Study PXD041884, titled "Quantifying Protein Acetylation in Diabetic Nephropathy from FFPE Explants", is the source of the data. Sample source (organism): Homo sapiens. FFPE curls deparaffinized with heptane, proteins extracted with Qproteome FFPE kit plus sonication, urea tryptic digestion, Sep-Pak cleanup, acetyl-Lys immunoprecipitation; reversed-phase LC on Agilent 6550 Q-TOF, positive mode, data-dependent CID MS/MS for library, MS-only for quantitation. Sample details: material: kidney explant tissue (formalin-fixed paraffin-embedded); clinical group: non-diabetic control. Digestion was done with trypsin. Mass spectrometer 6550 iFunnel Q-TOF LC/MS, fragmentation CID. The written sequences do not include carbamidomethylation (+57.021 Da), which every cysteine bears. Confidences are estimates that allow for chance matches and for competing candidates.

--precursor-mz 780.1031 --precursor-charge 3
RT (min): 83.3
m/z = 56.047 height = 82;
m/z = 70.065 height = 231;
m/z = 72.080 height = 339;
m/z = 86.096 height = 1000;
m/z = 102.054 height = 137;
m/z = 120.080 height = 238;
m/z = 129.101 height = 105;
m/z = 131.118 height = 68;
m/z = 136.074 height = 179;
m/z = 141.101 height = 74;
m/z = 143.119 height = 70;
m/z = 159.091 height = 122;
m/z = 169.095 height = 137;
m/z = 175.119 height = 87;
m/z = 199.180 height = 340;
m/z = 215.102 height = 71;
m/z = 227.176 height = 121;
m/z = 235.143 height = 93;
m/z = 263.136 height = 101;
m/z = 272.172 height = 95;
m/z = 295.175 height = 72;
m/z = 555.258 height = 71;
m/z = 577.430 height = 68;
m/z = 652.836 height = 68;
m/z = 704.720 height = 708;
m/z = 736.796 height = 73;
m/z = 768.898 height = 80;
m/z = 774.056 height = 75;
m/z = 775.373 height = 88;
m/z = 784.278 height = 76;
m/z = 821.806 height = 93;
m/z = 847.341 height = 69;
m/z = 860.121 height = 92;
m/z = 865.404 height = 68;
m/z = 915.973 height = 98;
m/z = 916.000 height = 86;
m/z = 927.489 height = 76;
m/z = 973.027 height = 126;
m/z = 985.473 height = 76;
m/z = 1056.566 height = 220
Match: not identified
Observed mass: 2337.287 Da